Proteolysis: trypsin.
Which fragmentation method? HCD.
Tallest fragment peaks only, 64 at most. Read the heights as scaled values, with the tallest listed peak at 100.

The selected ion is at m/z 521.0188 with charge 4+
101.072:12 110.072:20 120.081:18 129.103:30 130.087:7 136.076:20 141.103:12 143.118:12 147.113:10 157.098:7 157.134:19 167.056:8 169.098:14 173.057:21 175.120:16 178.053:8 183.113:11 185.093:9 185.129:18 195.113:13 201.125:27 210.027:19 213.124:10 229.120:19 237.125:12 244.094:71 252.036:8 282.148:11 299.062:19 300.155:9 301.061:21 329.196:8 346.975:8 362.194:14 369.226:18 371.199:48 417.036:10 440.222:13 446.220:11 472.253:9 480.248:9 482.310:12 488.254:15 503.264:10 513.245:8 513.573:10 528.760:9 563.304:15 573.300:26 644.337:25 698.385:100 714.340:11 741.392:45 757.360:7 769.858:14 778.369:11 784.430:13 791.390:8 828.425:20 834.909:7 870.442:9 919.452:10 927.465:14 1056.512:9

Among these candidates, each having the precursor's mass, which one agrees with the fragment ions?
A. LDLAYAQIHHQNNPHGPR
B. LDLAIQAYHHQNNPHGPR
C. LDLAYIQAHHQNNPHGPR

LDLAIQAYHHQNNPHGPR, labeled B.

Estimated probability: 99%
Marked peaks:
* 175.120 = y1+
* 329.196 = y3+
* 563.304 = y5+
* 791.390 = y7+
* 919.452 = y8+
* 1056.512 = y9+
* 528.760 = y9++
* 714.340 = y12++
* 778.369 = y13++
* 834.909 = y14++
* 870.442 = y15++
* 229.120 = b2+
* 769.858 = y13-NH3++
* 573.300 = b10-NH3++
* 201.125 = a2+
* 300.155 = DLA internal
* 101.072 = imm(Q)
* 110.072 = imm(H)
* 136.076 = imm(Y)